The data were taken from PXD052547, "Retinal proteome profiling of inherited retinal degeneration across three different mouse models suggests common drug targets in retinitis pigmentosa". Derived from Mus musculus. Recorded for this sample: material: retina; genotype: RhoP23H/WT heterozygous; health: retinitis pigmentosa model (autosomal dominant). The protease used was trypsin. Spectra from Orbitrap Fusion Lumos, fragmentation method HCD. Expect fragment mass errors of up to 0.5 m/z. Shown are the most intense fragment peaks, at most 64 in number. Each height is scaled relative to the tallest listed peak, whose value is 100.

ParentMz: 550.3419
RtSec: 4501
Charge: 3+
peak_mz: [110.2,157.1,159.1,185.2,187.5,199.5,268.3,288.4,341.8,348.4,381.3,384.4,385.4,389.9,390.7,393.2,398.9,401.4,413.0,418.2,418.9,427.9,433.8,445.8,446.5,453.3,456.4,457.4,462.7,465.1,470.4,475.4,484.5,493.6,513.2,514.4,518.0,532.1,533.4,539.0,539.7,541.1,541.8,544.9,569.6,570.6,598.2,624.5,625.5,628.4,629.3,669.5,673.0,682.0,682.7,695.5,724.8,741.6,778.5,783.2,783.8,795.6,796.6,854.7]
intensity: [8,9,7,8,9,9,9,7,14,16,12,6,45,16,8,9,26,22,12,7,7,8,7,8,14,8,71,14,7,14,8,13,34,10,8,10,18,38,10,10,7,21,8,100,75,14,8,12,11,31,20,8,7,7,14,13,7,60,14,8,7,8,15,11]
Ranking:
  LLRPDSLATLLAPLR - 0.99
PTMs: none
Monoisotopic mass: 1648.0036 Da
Error: +0.2 ppm
Matched intensity: 35%
Bond coverage: 7 of 14
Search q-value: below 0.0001
Protein's organism: Mus musculus
Order taken from the database: L1-L7, L14-R15
Peak annotations:
199.5 → a2
288.4 → y2
385.4 → y3
427.9 → y8++
456.4 → y4
457.4 → y4 iso1
484.5 → y9++ or b9++
532.1 → b10-H2O++
541.1 → b10++
569.6 → y5
570.6 → y5 iso1
682.7 → y6
783.8 → y7
795.6 → b7
854.7 → y8